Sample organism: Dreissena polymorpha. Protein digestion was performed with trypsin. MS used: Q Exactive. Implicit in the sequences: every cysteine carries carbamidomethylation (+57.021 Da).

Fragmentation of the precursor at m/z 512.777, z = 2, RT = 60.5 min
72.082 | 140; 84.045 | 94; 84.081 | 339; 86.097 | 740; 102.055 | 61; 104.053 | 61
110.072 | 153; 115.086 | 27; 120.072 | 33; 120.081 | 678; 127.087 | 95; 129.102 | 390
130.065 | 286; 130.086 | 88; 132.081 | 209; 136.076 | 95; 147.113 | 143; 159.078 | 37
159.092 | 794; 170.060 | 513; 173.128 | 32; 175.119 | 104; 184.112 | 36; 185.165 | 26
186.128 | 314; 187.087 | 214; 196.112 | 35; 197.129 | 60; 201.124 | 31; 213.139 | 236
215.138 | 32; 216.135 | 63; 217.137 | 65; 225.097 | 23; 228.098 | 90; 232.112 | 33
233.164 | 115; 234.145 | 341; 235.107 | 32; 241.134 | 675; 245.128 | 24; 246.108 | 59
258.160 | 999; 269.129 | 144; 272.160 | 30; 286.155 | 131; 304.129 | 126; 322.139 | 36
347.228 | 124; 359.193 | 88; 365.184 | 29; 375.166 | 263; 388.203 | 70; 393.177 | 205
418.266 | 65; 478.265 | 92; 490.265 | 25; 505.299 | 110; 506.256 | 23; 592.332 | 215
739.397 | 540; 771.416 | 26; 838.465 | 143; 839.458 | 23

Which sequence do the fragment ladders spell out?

With m/z 512.777 and charge 2+, the precursor has a neutral mass of 1023.539 Da.

y ions: C-terminus first, starting mass water plus a proton (19.018):
y1 147.113: +128.095 = K
y2 234.145: +87.032 = S
y3 347.228: +113.083 = L/I
y4 418.266: +71.038 = A
y5 505.299: +87.033 = S
y6 592.332: +87.033 = S
y7 739.397: +147.065 = F
y8 838.465: +99.068 = V
From the last y ion to the intact peptide (MH+): 186.08 = W

Peptide: WVFSSAISK | calculated mass: 1023.539 Da. These steps cannot tell L from I.

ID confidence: high
Identified fragments:
- 147.113: y(1)
- 234.145: y(2)
- 347.228: y(3)
- 418.266: y(4)
- 505.299: y(5)
- 592.332: y(6)
- 739.397: y(7)
- 838.465: y(8)
- 286.155: b(2)
- 129.102: y(1)-H2O
- 130.086: y(1)-NH3
- 216.135: y(2)-H2O
- 201.124: y(4)-NH3 2+
- 258.160: a(2)
- 159.078: int(SA)
- 228.098: int(SSA-H2O)
- 235.107: int(FS)
- 246.108: int(SSA)
- 272.160: int(SAI)
- 304.129: int(FSS-H2O)
- 322.139: int(FSS)
- 359.193: int(SSAI)
- 393.177: int(FSSA)
- 72.082: Imm-V
- 84.081: Imm-K-NH3
- 86.097: Imm-L/I
- 120.081: Imm-F
- 159.092: Imm-W